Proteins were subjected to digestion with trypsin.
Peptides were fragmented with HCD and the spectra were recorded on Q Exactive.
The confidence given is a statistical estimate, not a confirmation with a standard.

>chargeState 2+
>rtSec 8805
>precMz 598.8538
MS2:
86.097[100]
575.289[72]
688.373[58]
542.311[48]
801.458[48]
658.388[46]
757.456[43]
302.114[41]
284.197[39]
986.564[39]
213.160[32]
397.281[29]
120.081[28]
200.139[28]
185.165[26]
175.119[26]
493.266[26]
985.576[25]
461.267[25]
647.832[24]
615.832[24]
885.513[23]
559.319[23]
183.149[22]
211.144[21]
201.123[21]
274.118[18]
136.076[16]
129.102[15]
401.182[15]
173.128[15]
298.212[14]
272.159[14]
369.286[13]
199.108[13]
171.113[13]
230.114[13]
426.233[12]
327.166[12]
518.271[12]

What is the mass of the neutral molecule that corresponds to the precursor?
Take the m/z, subtract 1.00728, multiply what remains by 2, and you get 1195.693 Da.

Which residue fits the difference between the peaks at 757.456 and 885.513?
Gap 128.057: glutamine (Q), residue mass 128.059.

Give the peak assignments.
86.097 → immonium L/I
542.311 → y10^2
658.388 → y6
757.456 → y7
284.197 → a3
986.564 → y9
175.119 → y1
885.513 → y8
559.319 → y5
183.149 → a2
211.144 → b2
426.233 → int PTQV
327.166 → int PTQ

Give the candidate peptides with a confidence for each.
LPTQVVEAALR, probability 99%

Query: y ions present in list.
y1, y5, y6, y7, y8, y9 and y10.

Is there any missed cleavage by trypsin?
None present.

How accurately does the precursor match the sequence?
Calc. m/z 598.8535, error +0.5 ppm.